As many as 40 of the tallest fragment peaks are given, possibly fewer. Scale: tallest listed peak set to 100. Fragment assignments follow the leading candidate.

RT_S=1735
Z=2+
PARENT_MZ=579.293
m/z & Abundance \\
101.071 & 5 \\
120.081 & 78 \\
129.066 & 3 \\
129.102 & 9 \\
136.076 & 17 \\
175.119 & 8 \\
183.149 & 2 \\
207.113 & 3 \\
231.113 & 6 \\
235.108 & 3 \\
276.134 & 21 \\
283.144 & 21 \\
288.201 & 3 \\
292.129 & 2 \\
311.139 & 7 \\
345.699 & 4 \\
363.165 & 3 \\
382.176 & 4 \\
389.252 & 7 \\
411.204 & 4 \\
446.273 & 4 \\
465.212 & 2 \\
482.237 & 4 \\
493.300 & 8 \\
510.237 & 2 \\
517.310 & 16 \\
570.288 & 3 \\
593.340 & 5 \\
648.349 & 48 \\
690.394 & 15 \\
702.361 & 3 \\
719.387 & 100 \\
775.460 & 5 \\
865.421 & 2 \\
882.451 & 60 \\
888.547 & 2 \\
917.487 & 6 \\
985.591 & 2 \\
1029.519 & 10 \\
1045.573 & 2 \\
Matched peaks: a2 at 101.07; Imm-F at 120.08; b2 at 129.07; Imm-Y at 136.08; y1 at 175.12; int. YA-28 at 207.11; int. YA at 235.11; b3 at 276.13; int. FY-28 at 283.14; y2 at 288.20; int. FY at 311.14; int. AFY at 382.18; y3 at 389.25; a5 at 482.24; b5 at 510.24; y4 at 517.31; prec-18^2+ at 570.29; y5 at 648.35; y6-17 at 702.36; y6 at 719.39; y7-17 at 865.42; y7 at 882.45; y8 at 1029.52
Top hit: GAFYAMQTLR
Probability correct: 0.99
Elemental formula: C52H80N14O14S
Share of listed intensity explained: 84%
Protein match: Hyalurononglucosaminidase (Amuc_0052, B2ULA9)
Location: 92-101
Species: Akkermansia muciniphila
Order not shown by the fragments: G1-A2

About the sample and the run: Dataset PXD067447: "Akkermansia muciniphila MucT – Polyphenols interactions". Sample from Akkermansia muciniphila ATCC BAA-835. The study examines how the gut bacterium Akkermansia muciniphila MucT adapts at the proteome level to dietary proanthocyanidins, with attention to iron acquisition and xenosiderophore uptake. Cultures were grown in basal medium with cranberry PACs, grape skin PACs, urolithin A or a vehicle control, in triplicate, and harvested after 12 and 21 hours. Proteins were subjected to digestion with trypsin. Fragment spectra were generated by HCD and measured on Orbitrap Exploris 480.